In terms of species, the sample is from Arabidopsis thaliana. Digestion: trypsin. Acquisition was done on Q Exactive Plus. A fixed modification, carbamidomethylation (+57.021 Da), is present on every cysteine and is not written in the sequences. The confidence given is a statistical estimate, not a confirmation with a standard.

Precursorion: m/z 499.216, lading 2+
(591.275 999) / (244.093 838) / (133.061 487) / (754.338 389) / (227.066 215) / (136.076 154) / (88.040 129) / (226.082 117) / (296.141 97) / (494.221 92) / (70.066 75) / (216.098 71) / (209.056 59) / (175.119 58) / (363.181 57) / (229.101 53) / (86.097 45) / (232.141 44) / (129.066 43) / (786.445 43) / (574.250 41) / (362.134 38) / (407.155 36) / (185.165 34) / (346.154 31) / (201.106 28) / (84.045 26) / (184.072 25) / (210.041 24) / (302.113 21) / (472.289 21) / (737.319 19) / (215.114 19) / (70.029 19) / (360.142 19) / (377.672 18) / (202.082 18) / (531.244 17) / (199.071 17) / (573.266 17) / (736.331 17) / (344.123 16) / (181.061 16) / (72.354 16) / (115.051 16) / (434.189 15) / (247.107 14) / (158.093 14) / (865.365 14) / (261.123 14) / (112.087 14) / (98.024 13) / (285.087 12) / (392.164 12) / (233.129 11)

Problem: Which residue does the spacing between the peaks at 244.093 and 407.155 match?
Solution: Observed 163.062, residue mass 163.063, matched to tyrosine (Y).

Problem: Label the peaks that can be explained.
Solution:
m/z 175.119: y1 +R
m/z 232.141: y2 +G
m/z 363.181: y3 +M
m/z 494.221: y4 +M
m/z 591.275: y5 +P
m/z 296.141: y5++
m/z 754.338: y6 +Y
m/z 377.672: y6++
m/z 244.093: b2 +DQ
m/z 407.155: b3 +Y
m/z 158.093: y1-NH3
m/z 215.114: y2-NH3
m/z 346.154: y3-NH3
m/z 574.250: y5-NH3
m/z 865.365: y7-NH3
m/z 226.082: b2-H2O
m/z 227.066: b2-NH3
m/z 88.040: a1
m/z 216.098: a2
m/z 201.106: internal PM-CO
m/z 229.101: internal PM
m/z 233.129: internal YP-CO
m/z 261.123: internal YP
m/z 360.142: internal PMM
m/z 392.164: internal YPM
m/z 70.066: P immonium
m/z 84.045: Q-NH3 immonium
m/z 112.087: R-NH3 immonium
m/z 136.076: Y immonium

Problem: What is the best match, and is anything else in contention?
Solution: DQYPMMGR, confident

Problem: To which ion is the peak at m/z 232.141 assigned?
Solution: Ion: y2. m/z: 232.141. Corresponds to the last 2 residues (GR), charge 1+.

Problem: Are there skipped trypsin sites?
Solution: Count: 0.

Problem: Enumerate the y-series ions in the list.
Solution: y1, y2, y3, y4, y5 and y6.

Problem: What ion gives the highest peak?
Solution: The ion y5 accounts for m/z 591.275: the last 5 residues (PMMGR), charge 1+.